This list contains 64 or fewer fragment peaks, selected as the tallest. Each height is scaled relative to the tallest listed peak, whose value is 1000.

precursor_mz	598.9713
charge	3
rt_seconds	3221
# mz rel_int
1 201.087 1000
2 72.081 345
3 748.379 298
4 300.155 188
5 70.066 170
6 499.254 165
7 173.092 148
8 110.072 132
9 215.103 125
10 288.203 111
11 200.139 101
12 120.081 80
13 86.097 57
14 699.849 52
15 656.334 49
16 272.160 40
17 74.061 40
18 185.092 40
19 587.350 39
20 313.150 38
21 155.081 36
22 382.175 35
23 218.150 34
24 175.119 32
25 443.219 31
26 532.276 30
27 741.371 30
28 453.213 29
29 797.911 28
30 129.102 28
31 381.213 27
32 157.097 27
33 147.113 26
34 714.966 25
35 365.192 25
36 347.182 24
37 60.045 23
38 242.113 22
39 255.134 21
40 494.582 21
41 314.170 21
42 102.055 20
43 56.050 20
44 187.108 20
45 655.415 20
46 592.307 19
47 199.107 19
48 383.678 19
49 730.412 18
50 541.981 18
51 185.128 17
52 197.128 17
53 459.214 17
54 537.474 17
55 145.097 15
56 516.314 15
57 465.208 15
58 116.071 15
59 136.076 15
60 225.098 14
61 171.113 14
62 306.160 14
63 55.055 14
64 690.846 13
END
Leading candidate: AEVPSGASTGAHE(me)AVELR (90%)
Matched intensity: 80%
Cleavages seen: 10 of 17
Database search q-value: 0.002
Protein: phosphopyruvate hydratase (CNAG_03072, J9VGV0)
Measured neutral mass: 1793.892 Da
Residues the ladder does not order: A1-E2, G6-A7, S8-H12, V15-E16
Fragment ions: 175.12 y1, 288.20 y2, 516.31 y4, 587.35 y5, 730.41 y6, 592.31 y11²⁺, 656.33 y13²⁺, 699.85 y14²⁺, 748.38 y15²⁺, 499.25 y15³⁺, 797.91 y16²⁺, 532.28 y16³⁺, 201.09 b2, 300.16 b3, 690.85 y14-H2O²⁺, 173.09 a2, 272.16 a3, 157.10 internal-PS-CO, 171.11 internal-AV, 185.09 internal-PS, 187.11 internal-E(me)A-CO, 197.13 internal-VP, 215.10 internal-E(me)A, 242.11 internal-PSG, 313.15 internal-PSGA, 314.17 internal-E(me)AV, 60.05 S immonium, 70.07 P immonium, 72.08 V immonium, 74.06 T immonium, 86.10 L/I immonium, 102.06 E immonium, 110.07 H immonium

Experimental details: Sample species: Cryptococcus neoformans VNI. Sample details: strain: clinical isolate 2807 (VNI); material: cytoplasmic protein extract of yeast cells; medium: minimal medium. Proteolysis: trypsin. Spectrometer: Q Exactive HF.